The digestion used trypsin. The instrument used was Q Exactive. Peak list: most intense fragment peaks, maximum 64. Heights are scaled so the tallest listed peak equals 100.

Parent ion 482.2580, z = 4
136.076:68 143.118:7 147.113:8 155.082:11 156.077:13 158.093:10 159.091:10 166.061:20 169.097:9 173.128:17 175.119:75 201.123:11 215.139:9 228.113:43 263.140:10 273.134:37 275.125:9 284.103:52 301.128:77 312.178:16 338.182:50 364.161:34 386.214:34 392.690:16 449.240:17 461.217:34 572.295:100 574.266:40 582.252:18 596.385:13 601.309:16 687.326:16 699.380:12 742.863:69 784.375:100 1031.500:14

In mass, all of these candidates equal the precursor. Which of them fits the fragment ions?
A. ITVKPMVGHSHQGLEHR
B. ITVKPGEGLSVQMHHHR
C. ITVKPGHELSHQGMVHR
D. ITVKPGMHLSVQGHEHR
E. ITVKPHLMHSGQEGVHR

B
Matched ions (b and y): 4 for A, 8 for B, 5 for C, 5 for D and 4 for E.

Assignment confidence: confident, 99%
Marked peaks: 158.093 (y1-NH3), 175.119 (y1), 215.139 (b2), 312.178 (y2), 449.240 (y3), 596.385 (b6), 601.309 (y10^2+), 742.863 (y13^2+), 1031.500 (y8)